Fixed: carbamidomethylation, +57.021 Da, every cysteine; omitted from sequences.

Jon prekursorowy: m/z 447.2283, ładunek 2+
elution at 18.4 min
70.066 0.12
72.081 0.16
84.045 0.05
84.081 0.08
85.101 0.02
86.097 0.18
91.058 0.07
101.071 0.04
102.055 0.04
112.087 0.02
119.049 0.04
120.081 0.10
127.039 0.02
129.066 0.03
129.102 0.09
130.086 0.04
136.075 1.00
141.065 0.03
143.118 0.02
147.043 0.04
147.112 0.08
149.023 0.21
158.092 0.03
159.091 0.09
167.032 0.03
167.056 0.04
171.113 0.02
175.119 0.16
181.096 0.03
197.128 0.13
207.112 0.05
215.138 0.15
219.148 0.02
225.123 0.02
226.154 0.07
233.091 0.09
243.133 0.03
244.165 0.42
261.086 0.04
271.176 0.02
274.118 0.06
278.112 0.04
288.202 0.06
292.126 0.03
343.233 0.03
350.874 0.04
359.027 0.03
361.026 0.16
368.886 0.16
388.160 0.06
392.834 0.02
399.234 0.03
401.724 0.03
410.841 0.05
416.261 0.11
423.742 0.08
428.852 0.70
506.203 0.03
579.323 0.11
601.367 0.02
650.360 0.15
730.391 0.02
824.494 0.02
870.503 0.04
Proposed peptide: YNSWVPK - 99%
Mods: none
Molecular formula: C43H60N10O11
Mass error: -2.5 ppm
Cleavages seen: 5 of 6
Protein match: [NU+] prion formation protein 1 (NEW1, Q08972)
Residues: 970-976
Organism: Saccharomyces cerevisiae
Measured neutral mass: 892.442 Da
Assigned peaks: 70.066 -> imm(P), 72.081 -> imm(V), 84.081 -> imm(K-NH3), 129.102 -> y1-H2O, 130.086 -> y1-NH3, 136.075 -> imm(Y), 147.112 -> y1, 159.091 -> imm(W), 226.154 -> y2-H2O, 244.165 -> y2, 261.086 -> b2-NH3, 278.112 -> b2, 343.233 -> y3, 388.160 -> internal-NSW, 730.391 -> y6

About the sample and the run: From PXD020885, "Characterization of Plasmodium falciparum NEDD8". Sample from Saccharomyces cerevisiae. The protease here was trypsin. Tandem mass spectra were obtained on Q Exactive HF by means of HCD fragmentation.